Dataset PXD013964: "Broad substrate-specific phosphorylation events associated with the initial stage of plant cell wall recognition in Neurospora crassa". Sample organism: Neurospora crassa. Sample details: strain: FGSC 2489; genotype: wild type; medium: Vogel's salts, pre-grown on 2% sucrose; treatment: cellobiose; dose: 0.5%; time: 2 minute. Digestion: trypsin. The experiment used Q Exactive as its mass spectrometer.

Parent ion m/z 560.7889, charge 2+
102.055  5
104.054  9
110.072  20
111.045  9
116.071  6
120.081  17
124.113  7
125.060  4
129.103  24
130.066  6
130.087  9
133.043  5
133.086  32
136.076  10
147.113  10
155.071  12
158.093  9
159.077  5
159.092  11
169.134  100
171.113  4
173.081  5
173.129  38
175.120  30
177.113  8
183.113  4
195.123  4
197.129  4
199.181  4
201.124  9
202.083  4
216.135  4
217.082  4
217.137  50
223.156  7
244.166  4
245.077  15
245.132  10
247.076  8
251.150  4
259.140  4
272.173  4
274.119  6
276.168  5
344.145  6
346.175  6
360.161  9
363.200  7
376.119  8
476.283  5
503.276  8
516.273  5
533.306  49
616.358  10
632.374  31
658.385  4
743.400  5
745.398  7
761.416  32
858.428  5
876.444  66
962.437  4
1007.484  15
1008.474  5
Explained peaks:
  175.12 y1
  276.17 y2
  363.20 y3
  476.28 y4
  533.31 y5
  632.37 y6
  761.42 y7
  876.44 y8
  1007.48 y9
  245.13 b2
  360.16 b3
  158.09 y1-NH3
  259.14 y2-NH3
  346.18 y3-NH3
  516.27 y5-NH3
  743.40 y7-H2O
  858.43 y8-H2O
  217.14 a2
  171.11 internal-GL
  173.13 internal-LS-CO
  183.11 internal-LS-H2O
  201.12 internal-LS
  217.08 internal-DE-CO
  245.08 internal-DE
  247.08 internal-MD
  344.15 internal-DEV
  376.12 internal-MDE
  102.06 imm E
  104.05 imm M
Possible peptides:
- LMDEVGLSTR [near certain]
Molecular formula: C46H81N13O17S; Calculated mass: 1119.5594 Da; Error: +3.4 ppm; Matched intensity: 54%; Bonds covered: 9 of 9; Taxon: Neurospora crassa; Precursor neutral mass: 1119.563 Da